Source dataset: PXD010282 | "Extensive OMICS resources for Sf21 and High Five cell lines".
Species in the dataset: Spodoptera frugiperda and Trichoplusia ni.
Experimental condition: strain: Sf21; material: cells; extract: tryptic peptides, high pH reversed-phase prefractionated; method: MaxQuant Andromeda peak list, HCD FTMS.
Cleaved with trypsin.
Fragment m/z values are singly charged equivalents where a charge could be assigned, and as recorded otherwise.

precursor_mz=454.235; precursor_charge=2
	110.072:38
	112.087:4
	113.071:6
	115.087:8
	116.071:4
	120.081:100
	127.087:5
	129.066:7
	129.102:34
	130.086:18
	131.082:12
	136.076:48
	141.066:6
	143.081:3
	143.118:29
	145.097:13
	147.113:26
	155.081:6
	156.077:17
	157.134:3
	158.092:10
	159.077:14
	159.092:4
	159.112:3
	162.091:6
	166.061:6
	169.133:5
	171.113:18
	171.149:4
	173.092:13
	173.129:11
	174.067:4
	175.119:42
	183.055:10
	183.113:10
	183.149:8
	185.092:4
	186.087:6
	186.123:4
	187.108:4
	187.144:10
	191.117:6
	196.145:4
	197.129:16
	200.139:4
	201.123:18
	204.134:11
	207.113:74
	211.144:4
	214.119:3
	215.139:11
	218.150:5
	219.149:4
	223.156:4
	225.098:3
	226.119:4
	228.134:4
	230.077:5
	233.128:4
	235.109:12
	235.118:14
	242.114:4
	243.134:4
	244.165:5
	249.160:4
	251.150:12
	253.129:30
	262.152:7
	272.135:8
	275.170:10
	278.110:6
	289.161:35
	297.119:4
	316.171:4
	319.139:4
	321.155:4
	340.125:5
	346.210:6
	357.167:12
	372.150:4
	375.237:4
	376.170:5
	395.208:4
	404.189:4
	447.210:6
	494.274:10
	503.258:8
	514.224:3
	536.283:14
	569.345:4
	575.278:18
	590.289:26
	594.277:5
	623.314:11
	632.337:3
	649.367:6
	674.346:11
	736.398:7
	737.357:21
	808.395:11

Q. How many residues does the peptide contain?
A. Length: 8 residues.

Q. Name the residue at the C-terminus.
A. Arginine, written R.

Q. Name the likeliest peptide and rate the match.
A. VAFSVDNR (firm)

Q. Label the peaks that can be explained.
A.
mz,ion
112.087,immonium R-NH3
120.081,immonium F
143.118,a2
158.092,y1-NH3
171.113,b2
175.119,y1
272.135,y2-NH3
289.161,y2
404.189,y3
503.258,y4
590.289,y5
737.357,y6
808.395,y7

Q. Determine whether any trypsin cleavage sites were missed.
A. Missed cleavages: none.

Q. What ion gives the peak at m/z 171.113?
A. m/z 171.113 is labelled b2, which refers to the first 2 residues (VA), charge 1+.

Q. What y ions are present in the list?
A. y1, y2, y3, y4, y5, y6 and y7.

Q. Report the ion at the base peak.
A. The signal at m/z 120.081 corresponds to immonium F, namely the immonium ion of phenylalanine.